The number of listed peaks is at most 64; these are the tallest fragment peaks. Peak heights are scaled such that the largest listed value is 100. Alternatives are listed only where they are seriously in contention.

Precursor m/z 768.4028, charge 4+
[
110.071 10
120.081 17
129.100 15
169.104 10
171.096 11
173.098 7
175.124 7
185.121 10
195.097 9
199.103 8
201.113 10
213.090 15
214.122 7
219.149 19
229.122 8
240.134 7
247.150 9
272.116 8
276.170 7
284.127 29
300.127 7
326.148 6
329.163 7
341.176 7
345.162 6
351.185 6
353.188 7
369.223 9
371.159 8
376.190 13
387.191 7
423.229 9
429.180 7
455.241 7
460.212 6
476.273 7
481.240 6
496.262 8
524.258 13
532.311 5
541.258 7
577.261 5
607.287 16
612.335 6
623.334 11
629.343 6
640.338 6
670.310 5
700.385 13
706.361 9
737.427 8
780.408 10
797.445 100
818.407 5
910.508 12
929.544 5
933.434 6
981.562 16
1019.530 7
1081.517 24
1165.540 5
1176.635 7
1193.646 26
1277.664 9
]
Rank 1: FVEVFKDTDPVLVAETSPDALPAAFHVR (confidence 90%)
Modifications: none; Monoisotopic mass: 3069.5811 Da; Mass error: +0.3 ppm; Matched intensity: 47%; Bonds covered: 9 of 27; Order taken from the database: F1-E3, V4-D9, P10-V11, L12-S17, P18-D19, A24-R28
Matched peaks: [(110.071, "immonium H"), (120.081, "immonium F"), (219.149, "a2"), (240.134, "internal-PAA"), (276.170, "internal-FK"), (376.190, "b3"), (455.241, "internal-AFHV"), (524.258, "internal-PAAFH"), (541.258, "b9^2"), (612.335, "y5-17"), (629.343, "y5"), (700.385, "y6"), (780.408, "y7-17"), (797.445, "y7"), (910.508, "y8"), (981.562, "y9"), (1081.517, "b9"), (1176.635, "y11-17"), (1193.646, "y11"), (1277.664, "b11")]

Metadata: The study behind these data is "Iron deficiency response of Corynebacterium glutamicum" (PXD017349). Species: Corynebacterium glutamicum ATCC 13032. Proteins were subjected to digestion with trypsin. Run on TripleTOF 6600.